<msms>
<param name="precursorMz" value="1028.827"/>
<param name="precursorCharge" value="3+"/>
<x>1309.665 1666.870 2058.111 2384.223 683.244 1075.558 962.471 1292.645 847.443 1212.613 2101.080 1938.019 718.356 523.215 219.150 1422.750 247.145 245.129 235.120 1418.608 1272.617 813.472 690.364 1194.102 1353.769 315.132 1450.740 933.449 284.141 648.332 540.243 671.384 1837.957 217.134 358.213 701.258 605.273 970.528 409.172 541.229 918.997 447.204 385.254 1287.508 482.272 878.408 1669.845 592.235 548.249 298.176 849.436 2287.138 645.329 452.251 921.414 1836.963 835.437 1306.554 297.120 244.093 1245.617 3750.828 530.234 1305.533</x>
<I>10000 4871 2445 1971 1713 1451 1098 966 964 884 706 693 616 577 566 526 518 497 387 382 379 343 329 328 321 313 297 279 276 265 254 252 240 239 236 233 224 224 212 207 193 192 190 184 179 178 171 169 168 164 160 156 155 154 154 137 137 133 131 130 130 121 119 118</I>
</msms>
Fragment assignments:
847.44	y7
962.47	y8
1075.56	y9
1212.61	y10
1309.67	y11
1422.75	y12
1666.87	y14
1836.96	y16
919.00	y16++
1938.02	y17
2101.08	y18
2287.14	y19
2384.22	y20
1272.62	y21++
541.23	b5
701.26	b6
1305.53	b11
1418.61	b12
1292.65	y11-NH3
409.17	b4-H2O
523.22	b5-H2O
683.24	b6-H2O
1287.51	b11-H2O
217.13	int. PF-CO
235.12	int. PH
244.09	int. EN
245.13	int. PF
284.14	int. PW
297.12	int. AEN-H2O
298.18	int. SLP
315.13	int. AEN
358.21	int. LPF
447.20	int. PWY
548.25	int. PWYT
605.27	int. PWYTG
718.36	int. PWYTGL
1837.96	y16 13C
Sequence: EPAENC(cam)PWYTGLPFIPHLDSLPNFNR, probability 0.99
Chemical formula: C142H202N36O40S | Backbone bonds with an ion: 14 of 25 | Protein match: G1 to S phase transition 1 (gspt1l, Q7T358) | Position in protein: 349-374

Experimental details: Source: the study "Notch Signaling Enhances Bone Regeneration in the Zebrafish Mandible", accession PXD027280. Organism: Danio rerio. Experimental condition: material: regenerating mandible tissue. Peptides were generated by digestion with trypsin. The mass spectrometer was Q Exactive HF. The software merged each recognised isotope cluster into one peak at charge 1.